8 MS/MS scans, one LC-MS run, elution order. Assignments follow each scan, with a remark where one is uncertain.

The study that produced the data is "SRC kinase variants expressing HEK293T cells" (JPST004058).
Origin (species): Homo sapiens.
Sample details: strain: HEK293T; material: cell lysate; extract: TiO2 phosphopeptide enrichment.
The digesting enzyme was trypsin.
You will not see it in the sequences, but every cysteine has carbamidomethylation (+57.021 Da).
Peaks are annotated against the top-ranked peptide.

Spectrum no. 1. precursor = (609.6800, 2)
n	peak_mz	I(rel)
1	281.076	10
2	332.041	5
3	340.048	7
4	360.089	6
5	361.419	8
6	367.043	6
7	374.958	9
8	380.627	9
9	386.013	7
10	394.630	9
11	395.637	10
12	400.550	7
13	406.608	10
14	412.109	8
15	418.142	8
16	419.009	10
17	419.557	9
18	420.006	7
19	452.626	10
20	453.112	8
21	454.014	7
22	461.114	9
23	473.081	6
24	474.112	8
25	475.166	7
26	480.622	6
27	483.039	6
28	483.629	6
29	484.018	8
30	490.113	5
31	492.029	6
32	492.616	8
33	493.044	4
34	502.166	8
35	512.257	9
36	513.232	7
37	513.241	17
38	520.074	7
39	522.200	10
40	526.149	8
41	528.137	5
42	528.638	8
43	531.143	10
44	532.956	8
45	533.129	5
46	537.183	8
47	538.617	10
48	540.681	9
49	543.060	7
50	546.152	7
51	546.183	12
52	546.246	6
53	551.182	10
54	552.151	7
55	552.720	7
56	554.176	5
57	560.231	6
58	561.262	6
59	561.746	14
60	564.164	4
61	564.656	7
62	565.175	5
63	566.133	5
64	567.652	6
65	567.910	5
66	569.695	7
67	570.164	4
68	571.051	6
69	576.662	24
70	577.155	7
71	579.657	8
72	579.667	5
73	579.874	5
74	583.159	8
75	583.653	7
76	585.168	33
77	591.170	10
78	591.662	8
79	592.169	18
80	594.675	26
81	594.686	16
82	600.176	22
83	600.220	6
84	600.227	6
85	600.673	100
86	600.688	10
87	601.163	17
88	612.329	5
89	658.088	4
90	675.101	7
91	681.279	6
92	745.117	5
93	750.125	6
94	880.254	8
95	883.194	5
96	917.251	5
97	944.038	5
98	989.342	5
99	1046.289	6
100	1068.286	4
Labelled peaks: -
Best match: not identified

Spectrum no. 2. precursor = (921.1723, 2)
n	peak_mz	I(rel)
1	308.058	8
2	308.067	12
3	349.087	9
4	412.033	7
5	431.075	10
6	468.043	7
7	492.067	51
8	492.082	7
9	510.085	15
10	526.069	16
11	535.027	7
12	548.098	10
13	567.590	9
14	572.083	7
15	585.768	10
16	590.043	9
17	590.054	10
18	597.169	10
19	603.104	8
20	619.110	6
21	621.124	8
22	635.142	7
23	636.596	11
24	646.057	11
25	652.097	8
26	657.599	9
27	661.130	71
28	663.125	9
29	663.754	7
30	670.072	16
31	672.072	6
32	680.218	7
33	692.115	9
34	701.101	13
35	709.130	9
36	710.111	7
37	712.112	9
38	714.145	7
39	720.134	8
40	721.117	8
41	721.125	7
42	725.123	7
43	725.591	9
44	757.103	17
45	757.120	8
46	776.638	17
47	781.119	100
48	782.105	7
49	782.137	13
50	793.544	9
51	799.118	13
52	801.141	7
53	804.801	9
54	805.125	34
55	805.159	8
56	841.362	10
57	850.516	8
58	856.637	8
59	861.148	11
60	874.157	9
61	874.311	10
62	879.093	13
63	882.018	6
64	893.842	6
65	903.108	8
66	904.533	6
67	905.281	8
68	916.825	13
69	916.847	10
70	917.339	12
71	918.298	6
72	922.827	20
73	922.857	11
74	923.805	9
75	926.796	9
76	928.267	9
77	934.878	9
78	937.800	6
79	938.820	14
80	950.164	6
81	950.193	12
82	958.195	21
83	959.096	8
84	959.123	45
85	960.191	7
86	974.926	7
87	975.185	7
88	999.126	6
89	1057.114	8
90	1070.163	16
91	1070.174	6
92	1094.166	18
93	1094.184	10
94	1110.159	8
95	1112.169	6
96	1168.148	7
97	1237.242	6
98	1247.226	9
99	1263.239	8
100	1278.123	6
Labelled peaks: -
Best match: unknown

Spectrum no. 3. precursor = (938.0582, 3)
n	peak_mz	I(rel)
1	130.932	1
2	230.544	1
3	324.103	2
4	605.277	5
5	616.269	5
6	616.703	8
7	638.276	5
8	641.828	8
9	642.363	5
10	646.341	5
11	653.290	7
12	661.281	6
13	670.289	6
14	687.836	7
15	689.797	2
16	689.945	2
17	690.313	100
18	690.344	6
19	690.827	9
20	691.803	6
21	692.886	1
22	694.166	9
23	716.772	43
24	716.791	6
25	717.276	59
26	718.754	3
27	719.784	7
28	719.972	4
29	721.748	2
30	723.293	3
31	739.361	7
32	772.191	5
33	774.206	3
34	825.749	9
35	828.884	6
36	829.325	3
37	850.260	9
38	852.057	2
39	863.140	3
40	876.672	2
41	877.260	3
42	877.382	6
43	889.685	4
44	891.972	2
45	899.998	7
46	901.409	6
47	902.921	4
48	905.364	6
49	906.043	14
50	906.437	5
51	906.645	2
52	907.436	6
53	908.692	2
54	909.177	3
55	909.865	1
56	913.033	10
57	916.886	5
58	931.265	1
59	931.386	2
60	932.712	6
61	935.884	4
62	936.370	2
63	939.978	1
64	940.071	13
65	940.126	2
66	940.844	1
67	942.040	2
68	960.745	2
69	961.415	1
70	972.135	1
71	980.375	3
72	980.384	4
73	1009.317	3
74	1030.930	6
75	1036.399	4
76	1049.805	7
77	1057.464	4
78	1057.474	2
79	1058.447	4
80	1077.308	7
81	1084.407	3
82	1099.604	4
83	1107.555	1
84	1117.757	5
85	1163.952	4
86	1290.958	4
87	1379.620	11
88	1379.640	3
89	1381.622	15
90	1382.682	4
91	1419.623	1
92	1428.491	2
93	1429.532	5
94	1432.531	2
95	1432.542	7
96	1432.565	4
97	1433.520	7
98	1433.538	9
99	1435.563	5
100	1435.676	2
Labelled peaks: -
Best match: not identified

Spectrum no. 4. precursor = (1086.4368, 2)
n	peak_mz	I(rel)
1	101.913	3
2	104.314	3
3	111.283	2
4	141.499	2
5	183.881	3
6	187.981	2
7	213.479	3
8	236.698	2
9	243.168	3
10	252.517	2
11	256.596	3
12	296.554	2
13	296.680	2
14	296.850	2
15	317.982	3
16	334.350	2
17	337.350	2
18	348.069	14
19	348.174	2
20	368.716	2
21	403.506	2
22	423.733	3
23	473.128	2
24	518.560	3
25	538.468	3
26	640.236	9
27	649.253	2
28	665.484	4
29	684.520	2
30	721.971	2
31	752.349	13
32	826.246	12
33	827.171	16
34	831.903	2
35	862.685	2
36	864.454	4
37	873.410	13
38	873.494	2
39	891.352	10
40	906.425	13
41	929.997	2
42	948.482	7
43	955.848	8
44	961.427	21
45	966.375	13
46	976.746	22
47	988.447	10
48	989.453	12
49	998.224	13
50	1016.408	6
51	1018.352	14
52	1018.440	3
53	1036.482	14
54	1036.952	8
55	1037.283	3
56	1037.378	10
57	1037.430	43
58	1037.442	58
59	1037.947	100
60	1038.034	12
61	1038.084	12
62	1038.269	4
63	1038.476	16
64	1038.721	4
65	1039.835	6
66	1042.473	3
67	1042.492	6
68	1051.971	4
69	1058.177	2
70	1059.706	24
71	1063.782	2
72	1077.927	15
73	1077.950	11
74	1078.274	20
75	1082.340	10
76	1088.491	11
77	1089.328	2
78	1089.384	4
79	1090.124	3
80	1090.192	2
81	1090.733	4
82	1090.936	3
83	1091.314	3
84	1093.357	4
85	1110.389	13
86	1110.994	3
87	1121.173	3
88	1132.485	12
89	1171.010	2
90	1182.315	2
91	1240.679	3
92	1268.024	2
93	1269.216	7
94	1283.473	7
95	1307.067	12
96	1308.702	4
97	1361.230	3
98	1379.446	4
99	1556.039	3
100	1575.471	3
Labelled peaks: -
Best match: unassigned

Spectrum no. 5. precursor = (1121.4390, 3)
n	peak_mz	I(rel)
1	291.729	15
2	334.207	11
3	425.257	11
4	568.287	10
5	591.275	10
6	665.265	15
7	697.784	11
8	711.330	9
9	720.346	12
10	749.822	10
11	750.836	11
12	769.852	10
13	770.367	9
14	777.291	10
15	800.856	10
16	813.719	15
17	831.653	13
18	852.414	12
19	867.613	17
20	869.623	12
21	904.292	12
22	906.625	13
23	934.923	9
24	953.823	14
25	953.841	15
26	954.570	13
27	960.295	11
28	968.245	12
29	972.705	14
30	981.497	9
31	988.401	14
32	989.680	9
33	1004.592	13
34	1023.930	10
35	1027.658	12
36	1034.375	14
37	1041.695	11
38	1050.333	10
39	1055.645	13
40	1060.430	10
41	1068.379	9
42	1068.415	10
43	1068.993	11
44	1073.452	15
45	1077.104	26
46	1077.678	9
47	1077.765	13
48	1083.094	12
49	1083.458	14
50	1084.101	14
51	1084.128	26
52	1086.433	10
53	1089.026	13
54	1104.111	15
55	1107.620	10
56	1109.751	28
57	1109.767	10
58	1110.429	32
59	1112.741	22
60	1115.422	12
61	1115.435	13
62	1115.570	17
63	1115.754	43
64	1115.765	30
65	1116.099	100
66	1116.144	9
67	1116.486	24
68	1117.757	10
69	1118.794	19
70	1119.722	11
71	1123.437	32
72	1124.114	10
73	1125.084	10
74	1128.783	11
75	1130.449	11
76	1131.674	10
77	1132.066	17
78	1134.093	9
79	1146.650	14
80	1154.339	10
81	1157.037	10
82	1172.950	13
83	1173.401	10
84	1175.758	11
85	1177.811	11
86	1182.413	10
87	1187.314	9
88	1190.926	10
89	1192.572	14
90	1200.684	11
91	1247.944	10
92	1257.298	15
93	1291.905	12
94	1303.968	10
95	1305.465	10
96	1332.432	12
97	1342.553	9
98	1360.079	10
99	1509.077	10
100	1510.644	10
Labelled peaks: -
Best match: unknown

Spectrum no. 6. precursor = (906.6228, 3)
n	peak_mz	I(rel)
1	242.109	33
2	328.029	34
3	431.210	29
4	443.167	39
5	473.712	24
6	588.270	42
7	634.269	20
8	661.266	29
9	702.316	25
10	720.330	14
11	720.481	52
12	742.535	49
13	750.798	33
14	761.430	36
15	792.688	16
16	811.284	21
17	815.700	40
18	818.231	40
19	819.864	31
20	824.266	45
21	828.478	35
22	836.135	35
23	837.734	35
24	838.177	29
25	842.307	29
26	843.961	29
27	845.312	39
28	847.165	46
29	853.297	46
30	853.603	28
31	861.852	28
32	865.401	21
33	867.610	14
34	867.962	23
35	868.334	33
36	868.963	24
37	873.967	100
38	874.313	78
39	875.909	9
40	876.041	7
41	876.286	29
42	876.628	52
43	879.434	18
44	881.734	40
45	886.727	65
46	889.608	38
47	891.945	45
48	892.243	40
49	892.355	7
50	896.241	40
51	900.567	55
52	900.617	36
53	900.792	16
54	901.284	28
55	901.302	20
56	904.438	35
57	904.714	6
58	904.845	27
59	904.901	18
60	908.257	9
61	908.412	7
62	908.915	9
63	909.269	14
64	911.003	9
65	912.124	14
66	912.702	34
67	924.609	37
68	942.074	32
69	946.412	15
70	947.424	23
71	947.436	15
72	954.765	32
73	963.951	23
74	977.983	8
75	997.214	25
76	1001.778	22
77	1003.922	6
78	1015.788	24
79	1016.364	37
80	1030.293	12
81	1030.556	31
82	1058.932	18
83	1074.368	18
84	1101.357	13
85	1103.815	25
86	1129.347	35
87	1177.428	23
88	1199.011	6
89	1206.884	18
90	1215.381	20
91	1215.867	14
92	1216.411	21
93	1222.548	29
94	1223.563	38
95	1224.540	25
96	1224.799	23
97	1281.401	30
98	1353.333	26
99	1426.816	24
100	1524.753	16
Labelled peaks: -
Best match: unassigned

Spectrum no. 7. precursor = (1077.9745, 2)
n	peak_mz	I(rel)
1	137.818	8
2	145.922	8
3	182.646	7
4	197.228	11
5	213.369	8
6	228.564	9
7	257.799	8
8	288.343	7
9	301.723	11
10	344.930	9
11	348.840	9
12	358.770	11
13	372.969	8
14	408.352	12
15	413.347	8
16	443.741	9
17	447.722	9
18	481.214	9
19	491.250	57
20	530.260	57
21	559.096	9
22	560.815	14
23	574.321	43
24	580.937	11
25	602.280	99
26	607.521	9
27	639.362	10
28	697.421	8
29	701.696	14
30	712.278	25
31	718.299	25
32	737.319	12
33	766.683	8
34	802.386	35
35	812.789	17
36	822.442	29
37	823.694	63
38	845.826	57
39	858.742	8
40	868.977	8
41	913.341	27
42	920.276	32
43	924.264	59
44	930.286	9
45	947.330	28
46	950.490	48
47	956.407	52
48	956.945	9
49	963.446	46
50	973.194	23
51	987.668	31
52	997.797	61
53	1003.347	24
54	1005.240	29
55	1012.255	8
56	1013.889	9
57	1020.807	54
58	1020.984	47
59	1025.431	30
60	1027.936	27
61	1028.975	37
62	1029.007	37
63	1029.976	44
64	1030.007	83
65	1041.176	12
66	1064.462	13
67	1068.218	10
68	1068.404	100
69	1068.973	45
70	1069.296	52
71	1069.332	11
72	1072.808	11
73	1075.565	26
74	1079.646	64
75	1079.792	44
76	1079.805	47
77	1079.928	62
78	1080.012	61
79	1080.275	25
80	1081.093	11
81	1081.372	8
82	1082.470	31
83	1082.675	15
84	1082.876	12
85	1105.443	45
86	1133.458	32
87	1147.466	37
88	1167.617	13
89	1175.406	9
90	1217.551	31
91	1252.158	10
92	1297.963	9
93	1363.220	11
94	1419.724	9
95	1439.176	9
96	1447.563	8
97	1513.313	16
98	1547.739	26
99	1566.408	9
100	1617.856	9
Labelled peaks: -
Best match: no peptide assigned

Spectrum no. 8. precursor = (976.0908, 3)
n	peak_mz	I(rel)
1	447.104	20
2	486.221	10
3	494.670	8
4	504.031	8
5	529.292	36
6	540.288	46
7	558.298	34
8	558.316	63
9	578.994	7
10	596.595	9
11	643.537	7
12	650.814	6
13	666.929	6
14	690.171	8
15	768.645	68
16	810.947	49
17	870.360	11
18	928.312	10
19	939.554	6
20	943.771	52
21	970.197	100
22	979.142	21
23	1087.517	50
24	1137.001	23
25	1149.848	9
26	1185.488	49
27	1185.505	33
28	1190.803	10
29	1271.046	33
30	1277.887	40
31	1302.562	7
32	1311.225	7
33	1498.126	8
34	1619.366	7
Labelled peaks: -
Best match: no reliable match